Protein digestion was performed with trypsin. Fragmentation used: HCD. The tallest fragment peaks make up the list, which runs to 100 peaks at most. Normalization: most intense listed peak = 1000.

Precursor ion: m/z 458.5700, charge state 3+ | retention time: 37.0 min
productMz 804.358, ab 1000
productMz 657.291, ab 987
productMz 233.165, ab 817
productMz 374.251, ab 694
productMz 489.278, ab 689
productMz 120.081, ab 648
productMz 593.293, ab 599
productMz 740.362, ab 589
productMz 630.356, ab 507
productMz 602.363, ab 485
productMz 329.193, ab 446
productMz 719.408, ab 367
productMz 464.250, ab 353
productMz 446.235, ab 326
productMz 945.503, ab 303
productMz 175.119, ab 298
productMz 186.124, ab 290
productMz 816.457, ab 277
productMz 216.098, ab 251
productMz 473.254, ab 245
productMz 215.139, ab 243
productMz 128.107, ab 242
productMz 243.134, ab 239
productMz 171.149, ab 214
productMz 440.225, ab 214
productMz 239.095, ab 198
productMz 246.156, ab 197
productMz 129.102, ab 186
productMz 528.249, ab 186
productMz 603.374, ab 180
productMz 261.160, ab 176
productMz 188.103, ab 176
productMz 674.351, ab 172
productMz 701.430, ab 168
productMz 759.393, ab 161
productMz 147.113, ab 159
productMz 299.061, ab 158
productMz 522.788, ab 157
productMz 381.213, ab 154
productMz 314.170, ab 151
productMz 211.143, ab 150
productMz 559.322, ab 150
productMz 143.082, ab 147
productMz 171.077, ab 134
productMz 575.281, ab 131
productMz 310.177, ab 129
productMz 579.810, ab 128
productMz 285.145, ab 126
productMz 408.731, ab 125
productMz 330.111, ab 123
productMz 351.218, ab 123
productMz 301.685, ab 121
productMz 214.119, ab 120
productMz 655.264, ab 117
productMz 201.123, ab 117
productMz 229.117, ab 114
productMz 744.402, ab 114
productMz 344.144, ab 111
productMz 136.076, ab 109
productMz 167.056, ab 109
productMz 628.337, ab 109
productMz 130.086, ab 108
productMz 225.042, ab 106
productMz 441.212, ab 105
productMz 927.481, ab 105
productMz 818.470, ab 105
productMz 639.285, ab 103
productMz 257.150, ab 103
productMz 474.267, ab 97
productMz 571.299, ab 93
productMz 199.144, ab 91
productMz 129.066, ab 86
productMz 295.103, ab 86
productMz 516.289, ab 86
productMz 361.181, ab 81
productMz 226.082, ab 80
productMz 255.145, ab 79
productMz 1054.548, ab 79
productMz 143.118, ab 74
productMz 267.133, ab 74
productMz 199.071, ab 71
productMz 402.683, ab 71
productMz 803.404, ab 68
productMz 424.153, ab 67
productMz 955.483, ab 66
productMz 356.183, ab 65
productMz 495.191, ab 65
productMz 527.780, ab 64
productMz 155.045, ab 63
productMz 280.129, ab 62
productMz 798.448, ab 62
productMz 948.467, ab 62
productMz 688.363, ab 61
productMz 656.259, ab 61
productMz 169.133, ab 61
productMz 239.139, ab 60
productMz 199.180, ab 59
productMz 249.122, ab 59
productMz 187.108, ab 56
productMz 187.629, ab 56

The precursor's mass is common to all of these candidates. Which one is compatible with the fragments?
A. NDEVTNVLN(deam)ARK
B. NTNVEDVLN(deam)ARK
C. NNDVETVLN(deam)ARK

B fits best. Compare the matched b and y ions: 8 for A, 15 for B and 8 for C.

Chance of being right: 99%
Annotated peaks: y1-H2O = 129.102, y1-NH3 = 130.086, y1 = 147.113, y3^2+ = 187.629, a2 = 188.103, b2-NH3 = 199.071, b2 = 216.098, y5^2+ = 301.685, internal VED = 344.144, y6^2+ = 351.218, y3 = 374.251, y7^2+ = 408.731, y8-H2O^2+ = 464.250, y8^2+ = 473.254, y4 = 489.278, y9^2+ = 522.788, y10-NH3^2+ = 571.299, y10^2+ = 579.810, y5 = 602.363, b6-H2O = 655.264, b6-NH3 = 656.259, y6 = 701.430, y7-H2O = 798.448, y7 = 816.457, y8-H2O = 927.481, y8 = 945.503